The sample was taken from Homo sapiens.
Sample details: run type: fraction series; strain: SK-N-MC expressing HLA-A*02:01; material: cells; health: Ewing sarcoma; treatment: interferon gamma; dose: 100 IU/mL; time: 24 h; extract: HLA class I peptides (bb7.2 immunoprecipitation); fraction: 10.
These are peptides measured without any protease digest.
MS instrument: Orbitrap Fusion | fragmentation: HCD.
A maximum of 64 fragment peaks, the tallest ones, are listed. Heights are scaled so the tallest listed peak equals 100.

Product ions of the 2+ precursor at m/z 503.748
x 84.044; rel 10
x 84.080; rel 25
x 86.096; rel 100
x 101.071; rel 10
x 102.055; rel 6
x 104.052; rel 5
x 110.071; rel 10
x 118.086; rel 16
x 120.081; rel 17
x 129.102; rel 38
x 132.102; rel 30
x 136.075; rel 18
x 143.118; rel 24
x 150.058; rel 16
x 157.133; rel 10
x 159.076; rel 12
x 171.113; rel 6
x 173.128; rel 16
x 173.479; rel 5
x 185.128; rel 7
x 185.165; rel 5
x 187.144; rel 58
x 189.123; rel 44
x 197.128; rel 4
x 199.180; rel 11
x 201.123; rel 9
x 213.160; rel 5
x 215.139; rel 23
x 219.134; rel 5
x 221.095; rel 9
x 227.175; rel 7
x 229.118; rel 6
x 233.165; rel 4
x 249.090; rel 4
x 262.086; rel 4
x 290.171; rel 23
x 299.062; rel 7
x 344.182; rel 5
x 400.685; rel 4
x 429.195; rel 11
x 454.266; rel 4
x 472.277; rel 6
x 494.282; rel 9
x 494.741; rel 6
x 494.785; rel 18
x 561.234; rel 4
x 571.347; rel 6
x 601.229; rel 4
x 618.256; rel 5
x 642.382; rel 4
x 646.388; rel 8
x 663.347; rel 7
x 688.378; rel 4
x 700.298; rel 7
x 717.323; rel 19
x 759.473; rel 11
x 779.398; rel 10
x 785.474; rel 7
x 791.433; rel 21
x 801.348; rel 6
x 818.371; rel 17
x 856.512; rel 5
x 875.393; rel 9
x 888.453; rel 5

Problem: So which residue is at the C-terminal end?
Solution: That is leucine or isoleucine (L/I).

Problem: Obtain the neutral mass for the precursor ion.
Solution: 1005.481 Da, which is the difference m/z − 1.00728 multiplied by 2.

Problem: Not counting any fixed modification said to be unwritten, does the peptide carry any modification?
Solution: Yes, it has oxidation on M3.

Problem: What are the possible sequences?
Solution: ALM[+15.9949]NDGVTGL (prob. 99%)

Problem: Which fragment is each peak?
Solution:
| m/z | ion |
|---|---|
| 86.096 | imm(L/I) |
| 189.123 | y2 |
| 132.102 | y1 |
| 290.171 | y3 |
| 717.323 | b7 |
| 818.371 | b8 |
| 157.133 | a2 |
| 875.393 | b9 |
| 185.128 | b2 |
| 700.298 | b7-NH3 |
| 494.741 | precursor-H2O^2+ |
| 801.348 | b8-NH3 |
| 171.113 | y2-H2O |
| 104.052 | imm(M) |
| 618.256 | b6 |
| 561.234 | b5 |
| 601.229 | b6-NH3 |